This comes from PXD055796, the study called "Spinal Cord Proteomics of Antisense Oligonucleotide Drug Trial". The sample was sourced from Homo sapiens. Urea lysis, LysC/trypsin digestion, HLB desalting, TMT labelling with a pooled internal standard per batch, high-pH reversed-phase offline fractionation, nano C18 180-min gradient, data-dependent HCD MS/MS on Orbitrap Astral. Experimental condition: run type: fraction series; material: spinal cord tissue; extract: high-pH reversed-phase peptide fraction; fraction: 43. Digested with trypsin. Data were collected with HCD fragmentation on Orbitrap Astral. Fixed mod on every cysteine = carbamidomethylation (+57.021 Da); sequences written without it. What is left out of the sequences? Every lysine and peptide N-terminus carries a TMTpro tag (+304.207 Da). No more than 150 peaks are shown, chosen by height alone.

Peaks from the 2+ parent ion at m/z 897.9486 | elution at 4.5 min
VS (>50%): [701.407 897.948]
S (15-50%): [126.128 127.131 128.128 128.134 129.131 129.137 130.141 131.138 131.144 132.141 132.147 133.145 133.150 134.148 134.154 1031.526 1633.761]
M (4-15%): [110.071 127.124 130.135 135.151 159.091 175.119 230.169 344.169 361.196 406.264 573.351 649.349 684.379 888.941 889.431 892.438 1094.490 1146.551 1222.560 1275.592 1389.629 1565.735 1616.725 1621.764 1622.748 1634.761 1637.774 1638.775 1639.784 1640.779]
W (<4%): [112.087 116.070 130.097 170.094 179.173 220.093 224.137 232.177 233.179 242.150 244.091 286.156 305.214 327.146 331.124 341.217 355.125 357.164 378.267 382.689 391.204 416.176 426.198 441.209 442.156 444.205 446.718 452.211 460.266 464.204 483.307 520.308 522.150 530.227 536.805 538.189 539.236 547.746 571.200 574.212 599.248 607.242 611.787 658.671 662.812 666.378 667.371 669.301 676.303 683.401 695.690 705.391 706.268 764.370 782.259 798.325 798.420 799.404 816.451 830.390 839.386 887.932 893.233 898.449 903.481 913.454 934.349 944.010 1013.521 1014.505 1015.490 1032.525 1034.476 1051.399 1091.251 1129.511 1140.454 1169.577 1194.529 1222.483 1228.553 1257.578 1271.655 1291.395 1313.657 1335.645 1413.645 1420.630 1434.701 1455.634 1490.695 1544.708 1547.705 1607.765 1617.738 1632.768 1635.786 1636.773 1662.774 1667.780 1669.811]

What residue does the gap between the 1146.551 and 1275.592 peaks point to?
The spacing comes out at 129.041. That corresponds to glutamate (E), residue mass 129.043.

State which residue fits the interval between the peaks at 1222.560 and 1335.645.
The difference is 113.085, which corresponds to leucine or isoleucine (L/I), residue mass 113.084.

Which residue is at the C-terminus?
That is arginine (R).

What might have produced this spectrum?
1. TNEDQSDQLVWR, confident, 99%

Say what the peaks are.
175.12 = y(1) +R; 361.20 = y(2) +W; 460.27 = y(3) +V; 573.35 = y(4) +L; 701.41 = y(5) +Q; 816.45 = y(6) +D; 903.48 = y(7) +S; 1031.53 = y(8) +Q; 1146.55 = y(9) +D; 1275.59 = y(10) +E; 1389.63 = y(11) +N; 406.26 = b(1) +T; 520.31 = b(2) +N; 649.35 = b(3) +E; 764.37 = b(4) +D; 892.44 = b(5) +Q; 1094.49 = b(7) +SD; 1222.56 = b(8) +Q; 1335.65 = b(9) +L; 1434.70 = b(10) +V; 344.17 = y(2)-NH3; 684.38 = y(5)-NH3; 798.42 = y(6)-H2O; 799.40 = y(6)-NH3; 1013.52 = y(8)-H2O; 1014.51 = y(8)-NH3; 1129.51 = y(9)-NH3; 1257.58 = y(10)-H2O; 378.27 = a(1); 888.94 = prec-H2O++; 889.43 = prec-NH3++; 897.95 = prec++; 242.15 = internal QL; 244.09 = internal NE; 286.16 = internal VW; 331.12 = internal DQS; 341.22 = internal QLV; 444.21 = internal SDQL; 112.09 = immonium R-NH3; 159.09 = immonium W; 305.21 = cleaved tag; 126.13 = reporter; 127.12 = reporter; 127.13 = reporter; 128.13 = reporter; 128.13 = reporter; 129.13 = reporter; 129.14 = reporter; 130.14 = reporter; 130.14 = reporter; 131.14 = reporter; 131.14 = reporter; 132.14 = reporter; 132.15 = reporter; 133.15 = reporter; 133.15 = reporter; 134.15 = reporter; 134.15 = reporter; 135.15 = reporter; 898.45 = prec++ M+1; 1032.53 = y(8) M+1

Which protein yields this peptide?
Copine-6 (CPNE6, O95741), residues 181 to 192.

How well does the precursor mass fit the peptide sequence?
Expected m/z 897.9507; deviation -2.4 ppm.